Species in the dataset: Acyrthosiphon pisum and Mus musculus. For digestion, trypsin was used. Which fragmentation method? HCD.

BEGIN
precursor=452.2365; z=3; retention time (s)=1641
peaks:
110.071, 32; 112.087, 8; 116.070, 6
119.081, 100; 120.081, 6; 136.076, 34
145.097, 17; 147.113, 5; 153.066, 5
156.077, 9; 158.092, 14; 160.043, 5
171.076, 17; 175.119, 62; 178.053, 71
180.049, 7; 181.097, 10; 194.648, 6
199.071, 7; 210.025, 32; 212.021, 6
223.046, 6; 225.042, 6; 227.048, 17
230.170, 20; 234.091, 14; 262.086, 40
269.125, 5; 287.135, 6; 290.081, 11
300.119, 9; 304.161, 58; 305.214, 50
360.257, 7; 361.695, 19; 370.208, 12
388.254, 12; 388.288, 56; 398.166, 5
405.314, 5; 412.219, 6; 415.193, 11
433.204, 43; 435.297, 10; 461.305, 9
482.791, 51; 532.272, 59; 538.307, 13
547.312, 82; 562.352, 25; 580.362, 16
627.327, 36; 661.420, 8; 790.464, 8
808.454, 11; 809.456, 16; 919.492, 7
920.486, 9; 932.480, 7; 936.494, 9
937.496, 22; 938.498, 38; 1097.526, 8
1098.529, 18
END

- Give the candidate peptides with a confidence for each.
  TC[Carbamidomethyl]EK[TMTpro]VEER
Confidence: 0.99
Alternative assignments: none in contention

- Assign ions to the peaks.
  175.119 y1
304.161 y2
433.204 y3
532.272 y4
482.791 y5++
547.312 y6++
627.327 y7++
262.086 b2
412.219 b4++
158.092 y1-NH3
287.135 y2-NH3
415.193 y3-H2O
538.307 y6-H2O++
234.091 a2
661.420 internal EK[TMTpro]V
790.464 internal EK[TMTpro]VE
112.087 R-NH3 immonium
305.214 intact tag

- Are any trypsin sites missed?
  1; cleavage was missed after K4.

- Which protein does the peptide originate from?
  Cytoplasmic dynein 1 heavy chain 1 (Dync1h1, Q9JHU4, Mus musculus), residues 789 to 796.